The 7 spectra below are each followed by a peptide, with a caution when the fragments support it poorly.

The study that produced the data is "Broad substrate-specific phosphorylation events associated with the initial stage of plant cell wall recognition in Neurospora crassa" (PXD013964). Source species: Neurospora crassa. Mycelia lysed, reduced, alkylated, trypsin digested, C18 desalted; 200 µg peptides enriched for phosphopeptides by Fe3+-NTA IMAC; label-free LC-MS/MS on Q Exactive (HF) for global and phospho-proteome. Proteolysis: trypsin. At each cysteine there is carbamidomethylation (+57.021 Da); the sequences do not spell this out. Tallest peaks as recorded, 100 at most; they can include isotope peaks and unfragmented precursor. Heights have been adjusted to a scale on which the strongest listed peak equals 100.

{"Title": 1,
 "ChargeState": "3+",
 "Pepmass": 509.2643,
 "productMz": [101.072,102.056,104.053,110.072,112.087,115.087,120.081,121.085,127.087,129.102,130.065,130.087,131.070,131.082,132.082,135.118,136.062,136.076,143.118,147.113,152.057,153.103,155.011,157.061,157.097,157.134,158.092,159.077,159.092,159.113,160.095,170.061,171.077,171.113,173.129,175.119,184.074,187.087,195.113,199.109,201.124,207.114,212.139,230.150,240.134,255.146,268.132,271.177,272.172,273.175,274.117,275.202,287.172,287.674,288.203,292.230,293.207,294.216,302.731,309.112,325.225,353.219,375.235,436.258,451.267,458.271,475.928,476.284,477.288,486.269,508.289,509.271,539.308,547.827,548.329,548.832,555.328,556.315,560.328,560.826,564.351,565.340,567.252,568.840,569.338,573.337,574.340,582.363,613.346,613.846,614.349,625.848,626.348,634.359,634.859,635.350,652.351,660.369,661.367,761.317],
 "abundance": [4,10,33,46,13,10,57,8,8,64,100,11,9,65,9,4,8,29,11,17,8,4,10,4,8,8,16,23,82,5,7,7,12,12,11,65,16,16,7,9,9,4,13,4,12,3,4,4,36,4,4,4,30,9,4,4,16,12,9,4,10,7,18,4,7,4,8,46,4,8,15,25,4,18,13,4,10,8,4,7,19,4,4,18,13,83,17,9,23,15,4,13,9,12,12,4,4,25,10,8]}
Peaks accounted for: Imm-R-17 (112.087), y1-17 (158.092), Imm-W (159.092), Imm-W+i (160.095), y1 (175.119), b2-18 (212.139), b2 (230.150), y2-17 (271.177), y5^2 (287.172), y5^2+i (287.674), y2 (288.203), y3 (375.235), y4-18 (458.271), y4 (476.284), y4+i (477.288), y5-18 (555.328), y5-17 (556.315), b5 (567.252), y5 (573.337), y5+i (574.340), b6-98 (582.363), y6 (660.369), y6+i (661.367)
Putative peptide: KTS(+79.97)IGLWSPTSLR (prob. 95%)
Molecular formula: C65H109N18O22P; Calculated mass: 1524.7701 Da; Precursor error: +0.6 ppm

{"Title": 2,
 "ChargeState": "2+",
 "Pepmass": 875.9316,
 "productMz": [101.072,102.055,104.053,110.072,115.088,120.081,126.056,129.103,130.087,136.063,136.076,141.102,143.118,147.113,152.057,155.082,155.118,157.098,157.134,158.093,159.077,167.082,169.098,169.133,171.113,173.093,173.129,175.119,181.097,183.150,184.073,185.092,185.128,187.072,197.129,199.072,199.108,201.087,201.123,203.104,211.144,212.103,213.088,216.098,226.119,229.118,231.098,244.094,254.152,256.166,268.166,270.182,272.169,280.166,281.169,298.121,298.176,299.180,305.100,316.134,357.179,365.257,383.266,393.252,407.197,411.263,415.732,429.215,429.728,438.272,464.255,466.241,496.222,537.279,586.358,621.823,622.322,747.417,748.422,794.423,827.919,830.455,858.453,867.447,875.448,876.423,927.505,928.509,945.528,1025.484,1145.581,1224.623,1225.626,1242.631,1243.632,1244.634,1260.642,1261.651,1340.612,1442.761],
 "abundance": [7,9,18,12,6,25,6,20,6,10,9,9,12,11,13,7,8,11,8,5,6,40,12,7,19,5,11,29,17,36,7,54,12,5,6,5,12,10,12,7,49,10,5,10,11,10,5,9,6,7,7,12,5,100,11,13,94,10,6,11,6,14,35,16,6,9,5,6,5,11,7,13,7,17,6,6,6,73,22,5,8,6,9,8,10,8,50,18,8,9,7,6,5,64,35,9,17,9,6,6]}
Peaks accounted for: Imm-M (104.053), Imm-F (120.081), PS-28 internal (157.098), IA-28 internal (157.134), y1-17 (158.093), PS-18 internal (167.082), SI-28 internal (173.129), y1 (175.119), a2 (183.150), PS internal (185.092), IA internal (185.128), SI internal (201.123), b2 (211.144), AGS internal (216.098), a3 (270.182), b3-18 (280.166), b3-18+i (281.169), PSM-18 internal (298.121), b3 (298.176), b3+i (299.180), PSM internal (316.134), a4 (383.266), b4-18 (393.252), b4 (411.263), y8-98^2 (415.732), IPSM internal (429.215), y9-98^2 (464.255), y4 (466.241), y5 (537.279), y12-98^2 (621.823), y12-98^2+i (622.322), y7 (747.417), y7+i (748.422), y8-98 (830.455), y9-98 (927.505), y9-98+i (928.509), y9 (1025.484), y11-98 (1145.581), y12-98 (1242.631), y12-98+i (1243.632), y12-98+2i (1244.634), y12 (1340.612), y14-98 (1442.761)
Putative peptide: LPSIPSMPT(+79.97)PIAGSFR (prob. 99%)
Molecular formula: C76H124N19O24PS; Calculated mass: 1749.8525 Da; Precursor error: -2.2 ppm

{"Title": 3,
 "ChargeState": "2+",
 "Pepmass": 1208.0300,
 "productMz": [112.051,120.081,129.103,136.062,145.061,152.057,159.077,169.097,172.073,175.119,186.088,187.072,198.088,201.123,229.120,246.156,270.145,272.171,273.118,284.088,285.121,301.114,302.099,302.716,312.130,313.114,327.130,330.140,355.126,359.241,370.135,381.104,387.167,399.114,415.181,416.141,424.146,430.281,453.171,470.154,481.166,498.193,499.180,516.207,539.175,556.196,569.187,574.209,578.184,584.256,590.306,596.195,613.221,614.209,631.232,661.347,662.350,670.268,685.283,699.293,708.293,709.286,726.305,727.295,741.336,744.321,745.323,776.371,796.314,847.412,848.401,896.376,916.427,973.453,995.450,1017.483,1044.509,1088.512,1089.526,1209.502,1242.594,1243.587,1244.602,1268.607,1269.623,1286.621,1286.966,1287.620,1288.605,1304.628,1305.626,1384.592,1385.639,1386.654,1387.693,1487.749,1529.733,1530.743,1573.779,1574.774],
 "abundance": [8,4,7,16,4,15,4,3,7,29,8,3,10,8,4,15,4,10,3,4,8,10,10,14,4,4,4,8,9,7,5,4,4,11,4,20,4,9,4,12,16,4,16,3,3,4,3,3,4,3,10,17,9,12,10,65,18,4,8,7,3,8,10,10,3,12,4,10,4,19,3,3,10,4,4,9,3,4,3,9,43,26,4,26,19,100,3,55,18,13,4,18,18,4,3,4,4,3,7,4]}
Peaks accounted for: b2 (145.061), SA internal (159.077), NG internal (172.073), y1 (175.119), AN internal (186.088), GE internal (187.072), b3-18 (198.088), IS internal (201.123), DI internal (229.120), y2 (246.156), PTA internal (270.145), SAN internal (273.118), GED-18 internal (284.088), NGE internal (301.114), GED internal (302.099), b4-18 (312.130), b4-17 (313.114), b4 (330.140), y3 (359.241), b5-17 (370.135), b5 (387.167), GEDI internal (415.181), NGED internal (416.141), y4 (430.281), b6-18 (498.193), b6-17 (499.180), b6 (516.207), y5 (590.306), b7-18 (613.221), b7-17 (614.209), b7 (631.232), y6 (661.347), y6+i (662.350), b8-18 (726.305), b8-17 (727.295), b8 (744.321), b8+i (745.323), y7 (776.371), y8 (847.412), y9-98 (916.427), y10-98 (1017.483), y11-98 (1088.512), y13-98 (1286.621), y13-98+i (1287.620), y13 (1384.592), y16-98 (1573.779), y16-98+i (1574.774)
Putative peptide: GSANGEDISTVPTATS(+79.97)ADACALAR (prob. 90%) / GSANGEDISTVPTAT(+79.97)SADACALAR (prob. 5%)
The doubt is over which residue is modified.
Molecular formula: C93H156N29O42PS; Calculated mass: 2414.0421 Da; Precursor error: +1.4 ppm

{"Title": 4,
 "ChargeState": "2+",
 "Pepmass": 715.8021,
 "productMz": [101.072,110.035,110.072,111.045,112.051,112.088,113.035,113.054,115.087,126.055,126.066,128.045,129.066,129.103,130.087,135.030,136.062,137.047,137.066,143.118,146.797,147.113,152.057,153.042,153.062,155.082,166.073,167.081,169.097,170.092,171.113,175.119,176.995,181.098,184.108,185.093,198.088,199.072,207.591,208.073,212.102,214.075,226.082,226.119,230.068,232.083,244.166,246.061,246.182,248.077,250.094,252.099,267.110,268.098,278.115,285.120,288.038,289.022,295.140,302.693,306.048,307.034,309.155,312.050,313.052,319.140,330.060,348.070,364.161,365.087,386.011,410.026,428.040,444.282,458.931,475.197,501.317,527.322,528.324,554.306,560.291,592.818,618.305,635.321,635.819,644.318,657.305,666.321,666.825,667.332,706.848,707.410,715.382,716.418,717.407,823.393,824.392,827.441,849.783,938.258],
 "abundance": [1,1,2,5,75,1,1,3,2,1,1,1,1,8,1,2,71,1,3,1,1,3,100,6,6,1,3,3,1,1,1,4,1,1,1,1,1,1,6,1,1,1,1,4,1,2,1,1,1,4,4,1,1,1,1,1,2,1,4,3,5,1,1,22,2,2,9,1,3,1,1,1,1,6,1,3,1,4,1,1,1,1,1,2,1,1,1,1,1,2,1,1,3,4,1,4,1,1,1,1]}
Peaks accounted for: a1 (101.072), y1-18 (129.103), y1-17 (130.087), y1 (147.113), b2-18 (198.088), b2-17 (199.072), y2 (246.182), b3-98 (285.120), b3-18 (365.087), y4 (444.282), y5-98 (527.322), y5-98+i (528.324), prec-98^2 (666.825), y7 (823.393), y7+i (824.392)
Putative peptide: QSS(+79.97)PQPTT(+79.97)PTVK (prob. 45%) / QS(+79.97)SPQPTT(+79.97)PTVK (prob. 40%) / other (prob. 15%)
The doubt is over which residue is modified.

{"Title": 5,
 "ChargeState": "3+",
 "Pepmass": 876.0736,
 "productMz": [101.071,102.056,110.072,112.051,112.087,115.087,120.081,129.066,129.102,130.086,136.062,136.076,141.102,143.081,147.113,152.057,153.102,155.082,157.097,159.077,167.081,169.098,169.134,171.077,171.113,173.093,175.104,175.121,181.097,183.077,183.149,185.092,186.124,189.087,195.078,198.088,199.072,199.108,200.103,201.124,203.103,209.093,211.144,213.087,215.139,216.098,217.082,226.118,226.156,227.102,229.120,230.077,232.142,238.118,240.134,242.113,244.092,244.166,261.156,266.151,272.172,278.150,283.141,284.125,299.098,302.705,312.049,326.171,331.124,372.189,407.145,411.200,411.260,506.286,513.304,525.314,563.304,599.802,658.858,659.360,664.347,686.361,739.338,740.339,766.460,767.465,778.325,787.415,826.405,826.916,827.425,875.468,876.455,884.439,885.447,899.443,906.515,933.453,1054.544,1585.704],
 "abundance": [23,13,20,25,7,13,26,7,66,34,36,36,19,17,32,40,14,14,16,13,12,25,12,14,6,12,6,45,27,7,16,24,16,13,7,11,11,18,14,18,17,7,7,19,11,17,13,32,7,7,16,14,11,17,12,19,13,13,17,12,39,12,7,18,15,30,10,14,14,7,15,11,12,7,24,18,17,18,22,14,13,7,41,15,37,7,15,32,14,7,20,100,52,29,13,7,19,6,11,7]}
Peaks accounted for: Imm-R-17 (112.087), y1-18 (129.102), y1-17 (130.086), y1 (147.113), b2-18 (185.092), b2 (203.103), y10^2 (506.286), y5 (513.304), y7 (766.460), y7+i (767.465), y18-98^2 (899.443)
Putative peptide: TTNDSVLTDTGDDLS(+79.97)GSTPRPPATK (prob. 50%) / TTNDSVLTDTGDDLSGST(+79.97)PRPPATK (prob. 20%) / TTNDSVLTDTGDDLSGS(+79.97)TPRPPATK (prob. 5%) / other (prob. 25%)
The doubt is over which residue is modified.

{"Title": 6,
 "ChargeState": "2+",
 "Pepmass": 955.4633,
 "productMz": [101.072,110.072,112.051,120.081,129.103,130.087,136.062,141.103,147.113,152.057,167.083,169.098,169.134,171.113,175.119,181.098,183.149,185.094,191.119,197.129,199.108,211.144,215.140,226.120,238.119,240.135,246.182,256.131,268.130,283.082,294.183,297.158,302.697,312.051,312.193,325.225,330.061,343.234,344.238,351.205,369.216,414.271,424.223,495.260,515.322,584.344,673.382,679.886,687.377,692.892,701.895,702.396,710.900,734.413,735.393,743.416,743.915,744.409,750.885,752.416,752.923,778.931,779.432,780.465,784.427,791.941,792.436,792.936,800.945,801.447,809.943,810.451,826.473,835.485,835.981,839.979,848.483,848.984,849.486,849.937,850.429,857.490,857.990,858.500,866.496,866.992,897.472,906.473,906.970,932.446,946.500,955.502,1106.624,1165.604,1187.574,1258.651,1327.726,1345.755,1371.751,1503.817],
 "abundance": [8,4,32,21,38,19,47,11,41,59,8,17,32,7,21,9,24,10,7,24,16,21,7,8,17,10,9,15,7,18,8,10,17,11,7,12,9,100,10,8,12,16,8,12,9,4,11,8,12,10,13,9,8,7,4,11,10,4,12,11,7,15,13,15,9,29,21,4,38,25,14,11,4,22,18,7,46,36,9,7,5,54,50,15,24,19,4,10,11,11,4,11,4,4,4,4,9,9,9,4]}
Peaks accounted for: y1-18 (129.103), y1-17 (130.087), y1 (147.113), a2 (183.149), b2 (211.144), GPA internal (226.120), PTG-18 internal (238.119), PAA internal (240.135), y2 (246.182), PTG internal (256.131), b3-18 (294.183), GPAA internal (297.158), b3 (312.193), y3-18 (325.225), y3 (343.234), y3+i (344.238), b4-18 (351.205), b4 (369.216), y4 (414.271), PTGPA internal (424.223), PTGPAA internal (495.260), y5 (515.322), y6-98 (584.344), y15-98^2 (750.885), y8-98 (780.465), y17-98^2 (849.937), prec-98^2 (906.473), prec-98^2+i (906.970)
Putative peptide: IPTGPAAT(+79.97)SRPVS(+79.97)TAPVK (prob. 65%) / IPTGPAATS(+79.97)RPVS(+79.97)TAPVK (prob. 25%)
The doubt is over which residue is modified.

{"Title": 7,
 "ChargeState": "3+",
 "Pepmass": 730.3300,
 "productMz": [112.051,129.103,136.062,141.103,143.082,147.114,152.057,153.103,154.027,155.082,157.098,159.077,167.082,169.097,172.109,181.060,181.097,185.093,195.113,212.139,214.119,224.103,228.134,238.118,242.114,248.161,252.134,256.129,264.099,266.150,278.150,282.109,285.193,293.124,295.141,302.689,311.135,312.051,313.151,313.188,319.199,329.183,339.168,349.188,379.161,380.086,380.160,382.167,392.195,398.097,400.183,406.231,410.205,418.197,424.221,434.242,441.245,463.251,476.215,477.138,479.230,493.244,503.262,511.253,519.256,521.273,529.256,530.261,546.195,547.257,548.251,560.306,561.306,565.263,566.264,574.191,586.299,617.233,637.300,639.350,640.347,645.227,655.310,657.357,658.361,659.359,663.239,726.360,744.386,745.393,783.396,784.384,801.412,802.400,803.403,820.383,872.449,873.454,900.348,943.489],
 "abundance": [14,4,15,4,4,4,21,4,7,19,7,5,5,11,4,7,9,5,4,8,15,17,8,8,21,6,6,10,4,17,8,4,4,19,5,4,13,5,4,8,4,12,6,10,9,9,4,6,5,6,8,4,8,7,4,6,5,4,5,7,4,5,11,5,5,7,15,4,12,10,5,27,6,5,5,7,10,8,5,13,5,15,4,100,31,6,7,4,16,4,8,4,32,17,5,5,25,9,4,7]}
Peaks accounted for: y1-18 (129.103), y1 (147.114), y6^2 (329.183), y8-18^2 (434.242), y5 (560.306), y5+i (561.306), y6-18 (639.350), y6 (657.357), y6+i (658.361), y6+2i (659.359)
Putative peptide: (+42.01)-MASVQGM(+15.99)S(+79.97)FAVGDLPLGENK (prob. 40%) / (+42.01)-M(+15.99)ASVQGMS(+79.97)FAVGDLPLGENK (prob. 15%) / other (prob. 45%)
The doubt is over which residue is modified.